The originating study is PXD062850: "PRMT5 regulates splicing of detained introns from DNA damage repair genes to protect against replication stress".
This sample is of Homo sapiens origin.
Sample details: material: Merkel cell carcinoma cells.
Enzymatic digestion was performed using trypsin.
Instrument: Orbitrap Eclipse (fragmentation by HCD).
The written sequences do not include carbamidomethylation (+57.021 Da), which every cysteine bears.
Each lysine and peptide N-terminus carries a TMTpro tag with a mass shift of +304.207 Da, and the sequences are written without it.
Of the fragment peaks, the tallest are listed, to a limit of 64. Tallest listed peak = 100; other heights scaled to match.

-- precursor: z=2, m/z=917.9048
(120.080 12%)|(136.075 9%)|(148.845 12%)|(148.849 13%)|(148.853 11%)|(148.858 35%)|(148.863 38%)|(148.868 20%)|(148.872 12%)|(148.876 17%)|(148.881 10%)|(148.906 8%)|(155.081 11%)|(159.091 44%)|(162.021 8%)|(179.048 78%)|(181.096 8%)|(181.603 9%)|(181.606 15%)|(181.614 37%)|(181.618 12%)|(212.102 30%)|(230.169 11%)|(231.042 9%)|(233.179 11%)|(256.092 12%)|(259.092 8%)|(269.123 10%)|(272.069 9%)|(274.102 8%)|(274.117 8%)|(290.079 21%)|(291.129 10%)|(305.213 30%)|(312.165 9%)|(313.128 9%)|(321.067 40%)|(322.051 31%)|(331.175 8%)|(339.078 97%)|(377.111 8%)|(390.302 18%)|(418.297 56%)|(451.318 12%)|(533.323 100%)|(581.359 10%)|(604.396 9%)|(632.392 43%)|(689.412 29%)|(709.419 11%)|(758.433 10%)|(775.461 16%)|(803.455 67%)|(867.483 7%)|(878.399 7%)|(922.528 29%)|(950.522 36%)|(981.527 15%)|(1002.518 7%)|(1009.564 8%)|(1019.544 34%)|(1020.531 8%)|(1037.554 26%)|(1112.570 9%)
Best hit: LDVGNFSWGSECC - 0.99
Monoisotopic mass: 1833.7987 Da | Mass error: -2.0 ppm | Backbone bonds with an ion: 9 of 12 | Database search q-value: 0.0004 | Protein: Small ribosomal subunit protein eS8 (RPS8, P62241) | Taxon: Homo sapiens | Cleavage: one end was not made by the enzyme | Stretches of unproven order: W8-E11
Explained peaks:
b2	533.323
y2	339.078
y1	179.048
b5	803.455
b1	418.297
immonium W	159.091
b3	632.392
y2-H2O	321.067
b6	950.522
b7-H2O	1019.544
intact tag	305.213
b4	689.412
a6	922.528
b7	1037.554
internal-EC	290.079
a1	390.302
a5	775.461
internal-GSE-H2O	256.092
immonium F	120.080
a3	604.396
internal-EC-H2O	272.069
a7	1009.564
b7-NH3	1020.531
internal-GSE	274.102
internal-SW	274.117
internal-SEC	377.111